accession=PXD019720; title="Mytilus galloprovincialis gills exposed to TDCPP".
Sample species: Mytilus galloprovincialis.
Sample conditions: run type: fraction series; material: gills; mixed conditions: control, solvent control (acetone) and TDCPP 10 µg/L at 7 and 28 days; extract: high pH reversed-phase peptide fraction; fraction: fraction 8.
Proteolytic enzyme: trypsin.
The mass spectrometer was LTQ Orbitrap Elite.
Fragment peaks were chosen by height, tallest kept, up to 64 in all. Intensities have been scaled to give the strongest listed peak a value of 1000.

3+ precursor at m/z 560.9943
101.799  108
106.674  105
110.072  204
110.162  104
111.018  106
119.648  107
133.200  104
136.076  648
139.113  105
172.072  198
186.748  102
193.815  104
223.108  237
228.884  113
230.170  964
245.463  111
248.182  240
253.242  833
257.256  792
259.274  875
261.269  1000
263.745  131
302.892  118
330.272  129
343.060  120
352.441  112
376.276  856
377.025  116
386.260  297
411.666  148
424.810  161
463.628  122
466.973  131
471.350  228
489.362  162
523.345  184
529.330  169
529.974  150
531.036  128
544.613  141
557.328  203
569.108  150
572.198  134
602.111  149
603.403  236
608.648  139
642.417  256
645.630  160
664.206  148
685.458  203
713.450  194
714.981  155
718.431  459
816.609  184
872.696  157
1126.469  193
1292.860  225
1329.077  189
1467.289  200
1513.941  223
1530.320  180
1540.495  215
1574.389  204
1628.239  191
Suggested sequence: LK[TMT6plex]NGASYDNIK[TMT6plex] (near certain, 99%)
PTMs: a TMT 6/10/11-plex tag on K2 and a TMT 6/10/11-plex tag on K11
Molecular formula: C69[13C]8H127N17[15N]2O22
Calculated mass: 1679.9612 Da
Matched intensity: 27%
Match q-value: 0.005
Order taken from the database: L1-K2, N3-G4, S6-Y7
Ion assignments: [(136.076, "imm(Y)"), (230.170, "whole tag"), (376.276, "y1"), (471.350, "b2"), (489.362, "y2"), (603.403, "y3"), (642.417, "b4"), (685.458, "a5"), (713.450, "b5"), (718.431, "y4")]